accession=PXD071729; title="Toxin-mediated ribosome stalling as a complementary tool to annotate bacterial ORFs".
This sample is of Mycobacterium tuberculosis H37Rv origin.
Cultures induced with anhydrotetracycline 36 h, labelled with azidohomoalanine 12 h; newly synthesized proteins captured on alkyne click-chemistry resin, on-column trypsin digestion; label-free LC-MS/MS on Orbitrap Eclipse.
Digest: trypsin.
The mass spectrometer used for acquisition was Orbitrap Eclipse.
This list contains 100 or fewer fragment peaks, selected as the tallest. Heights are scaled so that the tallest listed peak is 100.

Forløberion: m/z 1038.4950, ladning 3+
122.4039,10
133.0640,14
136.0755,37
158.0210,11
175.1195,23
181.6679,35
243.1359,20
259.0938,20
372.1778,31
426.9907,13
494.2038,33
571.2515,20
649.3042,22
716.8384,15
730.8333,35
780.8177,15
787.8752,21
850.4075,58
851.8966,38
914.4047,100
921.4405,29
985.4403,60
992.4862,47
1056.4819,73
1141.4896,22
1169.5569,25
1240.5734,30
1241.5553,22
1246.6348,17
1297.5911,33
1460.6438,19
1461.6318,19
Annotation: y1 at 175.1195 | y4 at 494.2038 | y8 at 914.4047 | y9 at 985.4403 | y10 at 1056.4819 | y11 at 1169.5569 | b11 at 1141.4896 | b11^2 at 571.2515 | b12 at 1240.5734 | b13 at 1297.5911 | b13^2 at 649.3042 | b14 at 1460.6438 | b14^2 at 730.8333 | b16^2 at 851.8966 | y8-CH4SO at 850.4075 | y9-CH4SO at 921.4405 | y10-CH4SO at 992.4862 | int LE at 243.1359 | int EE at 259.0938 | int LEE at 372.1778 | imm Y at 136.0755
Shortlist: {"VVIGHC[Carbamidomethyl]GDSTDVGYLEELIAAGSYLGM[Oxidation]DR": 0.90}
Modified residues: carbamidomethylation on C6 and oxidation on M27
Molecular formula: C133H209N35O47S2
Precursor error: +4.8 ppm
Matched intensity: 80%
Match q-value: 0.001
Source protein: Phosphotriesterase homology protein (php, P9WHN9)
Taxon: Mycobacterium tuberculosis
Residues whose order the peaks leave open: V1-D11, L15-E16, E17-L18, G22-L25, G26-D28